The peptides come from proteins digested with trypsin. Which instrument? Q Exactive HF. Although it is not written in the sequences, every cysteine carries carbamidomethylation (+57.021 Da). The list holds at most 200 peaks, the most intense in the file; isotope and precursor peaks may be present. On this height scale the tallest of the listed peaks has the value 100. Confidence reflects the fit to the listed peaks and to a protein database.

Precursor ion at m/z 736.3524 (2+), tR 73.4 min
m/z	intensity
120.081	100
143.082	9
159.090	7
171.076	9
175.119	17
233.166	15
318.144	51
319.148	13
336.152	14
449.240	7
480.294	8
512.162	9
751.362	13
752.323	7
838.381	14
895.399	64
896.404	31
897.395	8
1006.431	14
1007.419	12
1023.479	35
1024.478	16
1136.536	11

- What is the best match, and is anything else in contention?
  STFLQGSWNFER
Match probability: 0.99

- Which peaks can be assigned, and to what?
  120.081 -> immonium F, 159.090 -> immonium W, 171.076 -> b_2-H2O+, 175.119 -> y_1+, 318.144 -> b_3-H2O+, 319.148 -> b_3-H2O+ isotope, 336.152 -> b_3+, 449.240 -> b_4+, 751.362 -> y_5+, 838.381 -> y_6+, 895.399 -> y_7+, 896.404 -> y_7+ isotope, 1006.431 -> y_8-NH3+, 1023.479 -> y_8+, 1024.478 -> y_8+ isotope, 1136.536 -> y_9+

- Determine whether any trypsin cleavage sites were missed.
  There are none.